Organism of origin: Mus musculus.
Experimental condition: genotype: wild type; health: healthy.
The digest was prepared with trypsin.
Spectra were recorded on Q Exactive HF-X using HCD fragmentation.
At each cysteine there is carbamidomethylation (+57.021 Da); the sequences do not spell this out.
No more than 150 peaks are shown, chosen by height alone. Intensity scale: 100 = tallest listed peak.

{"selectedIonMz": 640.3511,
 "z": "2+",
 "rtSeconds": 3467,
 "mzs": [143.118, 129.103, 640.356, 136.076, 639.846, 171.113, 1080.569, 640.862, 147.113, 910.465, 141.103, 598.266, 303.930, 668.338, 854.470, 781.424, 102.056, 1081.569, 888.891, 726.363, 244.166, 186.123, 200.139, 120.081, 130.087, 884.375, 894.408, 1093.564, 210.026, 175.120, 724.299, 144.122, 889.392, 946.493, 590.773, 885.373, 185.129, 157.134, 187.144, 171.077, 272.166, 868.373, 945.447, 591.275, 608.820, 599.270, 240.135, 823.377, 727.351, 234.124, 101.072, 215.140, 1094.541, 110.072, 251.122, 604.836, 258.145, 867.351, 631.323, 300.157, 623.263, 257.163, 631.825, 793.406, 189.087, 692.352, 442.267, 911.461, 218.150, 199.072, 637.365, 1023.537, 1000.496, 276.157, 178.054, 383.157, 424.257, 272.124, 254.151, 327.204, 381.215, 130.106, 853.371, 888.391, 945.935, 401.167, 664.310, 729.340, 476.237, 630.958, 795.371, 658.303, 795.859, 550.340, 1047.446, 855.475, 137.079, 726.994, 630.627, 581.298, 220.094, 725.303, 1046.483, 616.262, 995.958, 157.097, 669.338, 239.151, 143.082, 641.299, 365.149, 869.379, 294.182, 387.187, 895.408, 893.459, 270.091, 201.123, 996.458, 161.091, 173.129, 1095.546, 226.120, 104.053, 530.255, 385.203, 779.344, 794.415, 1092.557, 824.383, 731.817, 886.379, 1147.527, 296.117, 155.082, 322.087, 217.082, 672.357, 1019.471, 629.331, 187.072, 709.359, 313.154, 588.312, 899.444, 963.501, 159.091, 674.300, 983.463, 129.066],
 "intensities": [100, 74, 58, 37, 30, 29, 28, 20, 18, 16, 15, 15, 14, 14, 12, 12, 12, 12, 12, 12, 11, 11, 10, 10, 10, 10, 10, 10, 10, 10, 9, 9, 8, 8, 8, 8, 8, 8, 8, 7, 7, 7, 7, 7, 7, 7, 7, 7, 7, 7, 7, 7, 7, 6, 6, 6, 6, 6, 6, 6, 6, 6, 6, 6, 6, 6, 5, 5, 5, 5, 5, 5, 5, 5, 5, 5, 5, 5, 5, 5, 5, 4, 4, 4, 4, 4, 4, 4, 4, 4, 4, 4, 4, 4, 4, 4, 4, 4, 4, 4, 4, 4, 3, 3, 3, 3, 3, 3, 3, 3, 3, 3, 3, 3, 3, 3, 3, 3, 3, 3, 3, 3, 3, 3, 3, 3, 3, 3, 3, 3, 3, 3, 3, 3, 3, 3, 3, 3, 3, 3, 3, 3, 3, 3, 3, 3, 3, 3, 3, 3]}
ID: AKGLEISGTFTR - high
Molecular formula: C56H94N16O18
Precursor error: -4.3 ppm
Explained intensity: 20%
From protein: AP-1 complex subunit beta-1 (Ap1b1, O35643)
Protein positions: 726-737
Taxon: Mus musculus
Measured neutral mass: 1278.688 Da
Explained peaks: 102.056 -> immonium E, 120.081 -> immonium F, 175.120 -> y(1), 200.139 -> b(2), 239.151 -> b(3)-H2O, 240.135 -> b(3)-NH3, 257.163 -> b(3), 581.298 -> y(5), 604.836 -> y(11)++, 640.356 -> precursor++, 640.862 -> precursor++ M+1, 668.338 -> y(6), 669.338 -> y(6) M+1, 781.424 -> y(7), 910.465 -> y(8), 911.461 -> y(8) M+1, 1023.537 -> y(9), 1080.569 -> y(10), 1081.569 -> y(10) M+1